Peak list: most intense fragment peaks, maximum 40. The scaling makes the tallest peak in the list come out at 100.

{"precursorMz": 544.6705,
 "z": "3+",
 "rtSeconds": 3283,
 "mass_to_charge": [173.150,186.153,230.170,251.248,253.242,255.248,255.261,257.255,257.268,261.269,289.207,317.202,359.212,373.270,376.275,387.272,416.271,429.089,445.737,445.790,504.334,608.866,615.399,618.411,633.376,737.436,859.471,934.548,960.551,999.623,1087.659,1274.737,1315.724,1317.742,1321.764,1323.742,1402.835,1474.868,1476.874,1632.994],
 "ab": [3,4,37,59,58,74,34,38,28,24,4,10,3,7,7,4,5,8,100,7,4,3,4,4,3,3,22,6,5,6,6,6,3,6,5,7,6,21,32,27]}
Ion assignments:
230.170 tag ion
859.471 y5
317.202 b1
376.275 y1
999.623 b5
416.271 b2
387.272 b3^2
504.334 y2
289.207 a1
633.376 y3
608.866 y6^2
Possible peptides:
* [TMT6plex]-SVK[TMT6plex]PEEQK[TMT6plex], highly likely
Modified residues: a TMT 6/10/11-plex tag on the N-terminus, a TMT 6/10/11-plex tag on K3 and a TMT 6/10/11-plex tag on K8 | Chemical formula: C64[13C]12H129N14[15N]3O21 | Error: +2.1 ppm | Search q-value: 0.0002 | Protein's organism: Cyprinodon variegatus | Precursor neutral mass: 1630.990 Da

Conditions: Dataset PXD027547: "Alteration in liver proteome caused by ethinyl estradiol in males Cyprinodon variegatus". Organism(s): Cyprinodon variegatus. Conditions of this sample: run type: fraction series; material: liver; sex: male; TMT mix: 5 ethinyl estradiol 100 ng/L pools and 5 solvent control (DMSO) pools; time: 7 days exposure. The protein sample was treated with trypsin for digestion. Mass spectrometer: LTQ Orbitrap Elite.